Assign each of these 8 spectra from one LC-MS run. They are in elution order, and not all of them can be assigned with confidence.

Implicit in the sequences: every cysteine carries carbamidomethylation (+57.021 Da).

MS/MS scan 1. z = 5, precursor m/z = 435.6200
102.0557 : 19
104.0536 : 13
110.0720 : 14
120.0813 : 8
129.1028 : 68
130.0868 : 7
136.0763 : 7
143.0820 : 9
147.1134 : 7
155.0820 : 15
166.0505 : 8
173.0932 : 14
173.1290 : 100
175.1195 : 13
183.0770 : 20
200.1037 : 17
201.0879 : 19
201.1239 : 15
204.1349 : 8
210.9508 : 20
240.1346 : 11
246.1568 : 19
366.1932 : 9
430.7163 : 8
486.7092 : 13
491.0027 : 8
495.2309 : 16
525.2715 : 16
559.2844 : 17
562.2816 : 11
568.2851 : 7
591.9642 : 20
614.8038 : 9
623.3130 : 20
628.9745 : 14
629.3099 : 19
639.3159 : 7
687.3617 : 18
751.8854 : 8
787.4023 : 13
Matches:
#1 SLAQ[Deamidated]AEAEKQKEEAEREAR (95%)
PTMs: deamidation on Q4
Molecular formula: C88H148N28O36
Order taken from the database: S1-L2, A3-Q4, K11-E12, A14-E17
Peak assignments:
175.1195	y1 +R
246.1568	y2 +A
366.1932	y6++
430.7163	y7++ +E
559.2844	y9++ +KE
623.3130	y10++ +Q
687.3617	y11++ +K
751.8854	y12++ +E
787.4023	y13++ +A
525.2715	y13+++
568.2851	y14+++ +E
591.9642	y15+++ +A
201.1239	b2 +SL
614.8038	y10-NH3++
173.1290	a2
173.0932	AQ[Deamidated]-CO internal
201.0879	AQ[Deamidated] internal
102.0557	E immonium

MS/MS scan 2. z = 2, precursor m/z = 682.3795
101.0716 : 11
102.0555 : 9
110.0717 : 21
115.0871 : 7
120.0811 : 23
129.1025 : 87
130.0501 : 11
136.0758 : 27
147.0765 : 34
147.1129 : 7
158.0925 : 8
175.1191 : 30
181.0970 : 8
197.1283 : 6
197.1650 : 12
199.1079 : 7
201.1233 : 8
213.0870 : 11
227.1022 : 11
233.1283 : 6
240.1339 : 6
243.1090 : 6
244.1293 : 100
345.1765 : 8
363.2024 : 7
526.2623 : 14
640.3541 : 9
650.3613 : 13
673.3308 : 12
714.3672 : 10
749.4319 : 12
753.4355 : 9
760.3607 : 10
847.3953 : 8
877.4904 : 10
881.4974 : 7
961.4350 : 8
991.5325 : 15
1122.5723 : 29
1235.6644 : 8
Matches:
#1 KIMNQVFQSLR (99%)
PTMs: none
Molecular formula: C60H102N18O16S
Order taken from the database: F7-L10
Peak assignments:
175.1191	y1 +R
650.3613	y5
749.4319	y6 +V
877.4904	y7 +Q
991.5325	y8 +N
1122.5723	y9 +M
1235.6644	y10 +I
158.0925	y1-NH3
101.0716	Q immonium
120.0811	F immonium

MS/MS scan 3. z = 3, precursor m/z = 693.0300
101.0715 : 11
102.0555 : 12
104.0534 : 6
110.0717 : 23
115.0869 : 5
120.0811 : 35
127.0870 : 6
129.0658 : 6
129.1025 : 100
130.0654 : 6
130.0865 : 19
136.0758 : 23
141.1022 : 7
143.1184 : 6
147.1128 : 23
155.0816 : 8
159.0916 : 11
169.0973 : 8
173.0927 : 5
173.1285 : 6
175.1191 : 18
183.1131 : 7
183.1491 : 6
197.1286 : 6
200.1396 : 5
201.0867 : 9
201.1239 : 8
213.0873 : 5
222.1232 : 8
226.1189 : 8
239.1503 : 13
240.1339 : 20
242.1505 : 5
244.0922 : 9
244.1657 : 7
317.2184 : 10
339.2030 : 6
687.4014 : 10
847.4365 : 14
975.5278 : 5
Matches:
#1 QKVENLFNEKCGEALGLK (90%)
PTMs: only the fixed ones
Molecular formula: C90H149N25O29S
Order taken from the database: Q1-E9, G12-L15, G16-L17
Peak assignments:
147.1128	y1 +K
317.2184	y3 +GL
687.4014	y7
847.4365	y8 +C
975.5278	y9 +K
129.1025	y1-H2O
130.0865	y1-NH3
239.1503	b2-H2O
240.1339	b2-NH3
120.0811	b2-H2O++
339.2030	b3-NH3
101.0715	a1
242.1505	ALG internal
102.0555	E immonium

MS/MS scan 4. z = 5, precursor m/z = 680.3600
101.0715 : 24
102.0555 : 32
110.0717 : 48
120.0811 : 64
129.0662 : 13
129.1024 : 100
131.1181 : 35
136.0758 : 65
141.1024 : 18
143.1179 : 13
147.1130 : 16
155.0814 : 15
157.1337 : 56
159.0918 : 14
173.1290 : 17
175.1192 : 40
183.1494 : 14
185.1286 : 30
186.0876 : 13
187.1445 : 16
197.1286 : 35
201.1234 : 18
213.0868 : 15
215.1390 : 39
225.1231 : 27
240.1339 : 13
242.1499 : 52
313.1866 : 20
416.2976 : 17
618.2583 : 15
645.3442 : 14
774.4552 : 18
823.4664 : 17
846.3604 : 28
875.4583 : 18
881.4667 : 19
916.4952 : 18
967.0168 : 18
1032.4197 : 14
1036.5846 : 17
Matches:
#1 LQALANEQAAAAHELEKMQQSVYVKDDKIR (60%)
Peak assignments:
175.1192	y1 +R
416.2976	y3 +KI
774.4552	y6 +KDD
1036.5846	y8 +YV
242.1499	b2 +LQ
313.1866	b3 +A
645.3442	b13++
875.4583	b24+++
225.1231	b2-NH3
101.0715	Q immonium
102.0555	E immonium
110.0717	H immonium
136.0758	Y immonium

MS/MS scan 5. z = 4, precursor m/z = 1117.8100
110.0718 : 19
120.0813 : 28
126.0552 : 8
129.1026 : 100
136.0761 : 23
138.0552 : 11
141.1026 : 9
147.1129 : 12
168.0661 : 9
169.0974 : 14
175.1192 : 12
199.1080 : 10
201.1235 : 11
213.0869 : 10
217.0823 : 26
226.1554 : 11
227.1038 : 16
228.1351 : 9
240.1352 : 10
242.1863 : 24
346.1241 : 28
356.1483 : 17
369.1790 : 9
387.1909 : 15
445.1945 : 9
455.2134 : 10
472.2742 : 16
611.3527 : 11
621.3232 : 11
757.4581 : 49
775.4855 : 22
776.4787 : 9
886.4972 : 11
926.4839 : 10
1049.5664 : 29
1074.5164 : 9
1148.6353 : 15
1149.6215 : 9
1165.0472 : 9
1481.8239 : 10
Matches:
#1 LKTEPEEVSIEDSAQSDLKEVMVLNATESFVYEPKEQKK (60%)
Peak assignments:
147.1129	y1 +K
757.4581	y6
886.4972	y7 +E
1049.5664	y8 +Y
1148.6353	y9 +V
242.1863	b2 +LK
472.2742	b4 +TE
926.4839	b8
129.1026	y1-H2O
356.1483	EPE internal
445.1945	EEVS internal
455.2134	PEEV internal
611.3527	PKEQK internal
120.0813	F immonium
136.0761	Y immonium

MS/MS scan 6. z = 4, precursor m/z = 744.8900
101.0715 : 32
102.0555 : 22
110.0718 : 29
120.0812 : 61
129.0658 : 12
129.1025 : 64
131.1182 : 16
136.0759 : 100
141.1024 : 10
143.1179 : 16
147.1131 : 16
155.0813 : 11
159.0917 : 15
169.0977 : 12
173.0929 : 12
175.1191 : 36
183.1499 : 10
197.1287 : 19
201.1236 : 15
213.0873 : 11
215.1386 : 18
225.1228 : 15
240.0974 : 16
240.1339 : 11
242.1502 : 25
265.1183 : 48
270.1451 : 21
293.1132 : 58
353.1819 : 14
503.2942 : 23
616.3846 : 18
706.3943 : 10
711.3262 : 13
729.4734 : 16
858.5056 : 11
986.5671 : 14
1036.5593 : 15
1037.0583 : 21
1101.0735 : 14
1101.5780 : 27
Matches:
#1 YELQQLEGSSDRILELDQELIKAER via the M+1 peak (90%)
PTMs: none
Molecular formula: C128H211N35O46
Order taken from the database: Y1-E2, L3-L6, G8-L16, K22-E24
Peak assignments:
175.1191	y1 +R
503.2942	y4 +KAE
616.3846	y5 +I
729.4734	y6 +L
858.5056	y7 +E
986.5671	y8 +Q
1101.5780	y9 +D
1036.5593	y18++
1101.0735	y19++ +E
293.1132	b2 +YE
265.1183	a2
242.1502	LQ internal
101.0715	Q immonium
102.0555	E immonium
136.0759	Y immonium
1037.0583	y18++ 13C

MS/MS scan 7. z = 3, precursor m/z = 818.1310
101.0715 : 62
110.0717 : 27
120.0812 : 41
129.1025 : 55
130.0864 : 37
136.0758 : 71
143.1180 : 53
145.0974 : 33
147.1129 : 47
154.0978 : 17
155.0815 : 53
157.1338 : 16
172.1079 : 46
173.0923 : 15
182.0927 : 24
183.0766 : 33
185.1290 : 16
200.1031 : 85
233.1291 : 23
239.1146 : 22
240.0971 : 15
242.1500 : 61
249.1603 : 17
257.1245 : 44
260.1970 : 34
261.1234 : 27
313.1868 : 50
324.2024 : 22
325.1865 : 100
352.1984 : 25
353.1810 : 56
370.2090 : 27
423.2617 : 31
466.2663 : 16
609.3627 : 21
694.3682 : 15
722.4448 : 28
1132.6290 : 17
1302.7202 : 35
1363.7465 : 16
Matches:
#1 QAGIIQALQNLGLCHILSVYLK (90%)
PTMs: only the fixed ones
Molecular formula: C111H186N30O30S
Order taken from the database: Q1-A2, I5-L11, G12-L13, C14-I16, S18-V19
Peak assignments:
147.1129	y1 +K
260.1970	y2 +L
423.2617	y3 +Y
609.3627	y5 +SV
722.4448	y6 +L
1132.6290	y9 +CHI
1302.7202	y11 +GL
200.1031	b2 +QA
257.1245	b3 +G
370.2090	b4 +I
129.1025	y1-H2O
130.0864	y1-NH3
182.0927	b2-H2O
183.0766	b2-NH3
239.1146	b3-H2O
240.0971	b3-NH3
352.1984	b4-H2O
353.1810	b4-NH3
466.2663	b5-NH3
101.0715	a1
172.1079	a2
157.1338	AL-CO internal
185.1290	AL internal
242.1500	IQ internal
313.1868	IQA internal
110.0717	H immonium
136.0758	Y immonium

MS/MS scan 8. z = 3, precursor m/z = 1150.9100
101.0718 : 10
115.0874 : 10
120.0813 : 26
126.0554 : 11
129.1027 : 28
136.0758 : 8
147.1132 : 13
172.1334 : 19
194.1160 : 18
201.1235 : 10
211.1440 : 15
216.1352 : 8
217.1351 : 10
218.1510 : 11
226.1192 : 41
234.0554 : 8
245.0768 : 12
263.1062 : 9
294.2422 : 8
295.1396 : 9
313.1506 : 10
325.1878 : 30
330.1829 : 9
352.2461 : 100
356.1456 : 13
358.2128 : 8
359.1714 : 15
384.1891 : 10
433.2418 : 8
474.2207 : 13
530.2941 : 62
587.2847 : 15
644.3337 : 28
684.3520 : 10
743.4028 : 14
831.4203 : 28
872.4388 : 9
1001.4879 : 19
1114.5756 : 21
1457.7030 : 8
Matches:
#1 SKEEPLFPFNLDEFVTVDEVIEEVNPSQAK via the M+1 peak (90%)
PTMs: none
Molecular formula: C156H237N35O53
Order taken from the database: S1-K2, P5-L6, P8-V17, D18-V20, S27-Q28
Peak assignments:
147.1132	y1 +K
218.1510	y2 +A
433.2418	y4 +SQ
530.2941	y5 +P
644.3337	y6 +N
743.4028	y7 +V
872.4388	y8 +E
1001.4879	y9 +E
1114.5756	y10 +I
1457.7030	y13 +DEV
216.1352	b2 +SK
474.2207	b4 +EE
684.3520	b6 +PL
831.4203	b7 +F
129.1027	y1-H2O
201.1235	y2-NH3
211.1440	PL internal
245.0768	DE internal
295.1396	PSQ-H2O internal
313.1506	PSQ internal
356.1456	EEP internal
358.2128	PLF internal
359.1714	PFN internal
384.1891	PSQA internal
587.2847	PFNLD internal
101.0718	Q immonium
120.0813	F immonium

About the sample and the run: The biological source of the sample is Homo sapiens. The study maps proteome changes in primary human peripheral blood mononuclear cells upon inflammatory stimulation and the counter-regulation by dexamethasone. This dataset holds the nuclear protein fraction of inflammation-stimulated cells from three donors, each split into four parts measured in duplicate. Recorded for this sample: material: peripheral blood mononuclear cells; treatment: inflammatory stimulation; extract: nuclear proteins; method: Q Exactive LC-MS/MS. Peptides were produced with trypsin as the protease. Precursor fragmentation: HCD.